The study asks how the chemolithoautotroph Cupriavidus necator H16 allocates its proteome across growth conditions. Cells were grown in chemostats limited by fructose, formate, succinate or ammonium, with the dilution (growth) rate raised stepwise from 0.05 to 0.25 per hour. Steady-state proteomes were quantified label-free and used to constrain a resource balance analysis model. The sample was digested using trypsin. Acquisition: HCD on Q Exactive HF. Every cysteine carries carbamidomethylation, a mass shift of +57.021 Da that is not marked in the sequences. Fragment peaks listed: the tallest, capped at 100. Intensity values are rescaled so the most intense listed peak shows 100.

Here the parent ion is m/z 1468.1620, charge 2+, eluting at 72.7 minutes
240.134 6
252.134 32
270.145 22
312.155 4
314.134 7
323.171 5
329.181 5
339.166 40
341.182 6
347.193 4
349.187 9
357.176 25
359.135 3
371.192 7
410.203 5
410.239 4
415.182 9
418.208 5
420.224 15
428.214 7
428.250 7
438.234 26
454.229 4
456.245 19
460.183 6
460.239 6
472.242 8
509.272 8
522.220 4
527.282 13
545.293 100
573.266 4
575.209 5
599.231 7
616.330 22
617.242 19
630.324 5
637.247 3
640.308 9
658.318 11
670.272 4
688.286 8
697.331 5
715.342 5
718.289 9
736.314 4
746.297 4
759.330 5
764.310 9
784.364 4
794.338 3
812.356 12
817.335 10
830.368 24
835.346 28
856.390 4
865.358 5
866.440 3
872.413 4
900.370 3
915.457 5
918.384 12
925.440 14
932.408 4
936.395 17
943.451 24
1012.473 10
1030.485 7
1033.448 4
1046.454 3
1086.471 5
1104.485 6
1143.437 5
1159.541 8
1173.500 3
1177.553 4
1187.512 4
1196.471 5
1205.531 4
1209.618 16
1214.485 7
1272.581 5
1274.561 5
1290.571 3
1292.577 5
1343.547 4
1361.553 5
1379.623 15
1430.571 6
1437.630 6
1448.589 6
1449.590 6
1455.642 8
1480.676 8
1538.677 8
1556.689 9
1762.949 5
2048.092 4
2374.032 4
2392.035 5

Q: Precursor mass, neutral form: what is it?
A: Result 2934.309 Da; calc: (m/z − 1.00728) × 2.

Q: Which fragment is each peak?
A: [(252.134, "int(APT-H2O)"), (270.145, "int(APT)"), (314.134, "int(PTD)"), (329.181, "y4-H2O"), (341.182, "int(APTA)"), (347.193, "y4"), (357.176, "int(PTAS)"), (359.135, "int(WGD)"), (371.192, "b4"), (415.182, "int(TPTD)"), (454.229, "b5-H2O"), (456.245, "int(PTASV)"), (460.183, "int(DTWG)"), (472.242, "b5"), (527.282, "y6-H2O"), (545.293, "y6"), (616.330, "y7"), (617.242, "int(PTDTSD)"), (630.324, "a6"), (640.308, "b6-H2O"), (658.318, "b6"), (697.331, "b7-H2O"), (715.342, "b7"), (812.356, "b8-H2O"), (830.368, "b8"), (915.457, "a9"), (925.440, "b9-H2O"), (943.451, "b9"), (1012.473, "b10-H2O"), (1030.485, "b10"), (1159.541, "b11-H2O"), (1177.553, "b11"), (1274.561, "b12-H2O"), (1292.577, "b12"), (1379.623, "y14"), (1437.630, "b13-H2O"), (1455.642, "b13"), (1480.676, "y15"), (1538.677, "b14-H2O"), (1556.689, "b14")]

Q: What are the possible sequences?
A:
  AALDTWGDISFN[+0.9840]YTPTDTSDFAPTASVA - confident

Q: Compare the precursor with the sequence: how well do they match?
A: That is an error of +0.4 ppm, since the calculated m/z is 1468.1614.

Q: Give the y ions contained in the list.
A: y4, y6, y7, y14 and y15.

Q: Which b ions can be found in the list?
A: b4, b5, b6, b7, b8, b9, b10, b11, b12, b13 and b14.

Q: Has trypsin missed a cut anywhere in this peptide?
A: None.